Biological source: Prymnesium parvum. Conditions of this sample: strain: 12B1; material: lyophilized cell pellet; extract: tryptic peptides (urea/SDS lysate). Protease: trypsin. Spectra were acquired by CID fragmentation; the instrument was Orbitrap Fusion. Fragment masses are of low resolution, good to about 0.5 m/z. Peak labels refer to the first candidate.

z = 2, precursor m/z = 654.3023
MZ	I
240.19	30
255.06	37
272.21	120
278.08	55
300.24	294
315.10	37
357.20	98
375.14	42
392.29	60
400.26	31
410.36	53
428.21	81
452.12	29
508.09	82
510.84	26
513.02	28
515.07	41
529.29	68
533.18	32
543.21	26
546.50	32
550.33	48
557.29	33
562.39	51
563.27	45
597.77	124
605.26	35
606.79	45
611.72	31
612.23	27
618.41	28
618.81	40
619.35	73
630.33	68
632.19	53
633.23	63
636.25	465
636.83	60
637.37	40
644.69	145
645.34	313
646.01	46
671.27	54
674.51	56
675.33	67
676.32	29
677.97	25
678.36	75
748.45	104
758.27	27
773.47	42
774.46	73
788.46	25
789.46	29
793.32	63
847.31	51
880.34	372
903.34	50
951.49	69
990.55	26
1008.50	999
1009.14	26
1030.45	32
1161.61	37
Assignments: 392.29 [y3 +NMK] | 550.33 [y5 +GT] | 678.36 [y6 +Q] | 793.32 [y7 +D] | 880.34 [y8 +S] | 951.49 [y9 +A] | 1008.50 [y10 +G] | 597.77 [y11++ +W] | 300.24 [b2 +LW] | 357.20 [b3 +G] | 428.21 [b4 +A] | 630.33 [b6 +SD] | 1030.45 [b10] | 1161.61 [b11 +M] | 990.55 [y10-H2O] | 410.36 [b4-H2O] | 612.23 [b6-H2O] | 272.21 [a2] | 400.26 [a4] | 645.34 [precursor-H2O++]
Call: LWGASDQGTNMK 0.99
Mods: none
Molecular formula: C55H86N16O19S
Theoretical neutral mass: 1306.5976 Da
Intensity explained: 55%
Source protein: PITH domain-containing protein (AB1Y20_022422, A0AB34JJG6)
Protein positions: 172-183
Organism: Prymnesium parvum
Precursor neutral mass: 1306.590 Da
Order not fixed by the main ion series: G8-T9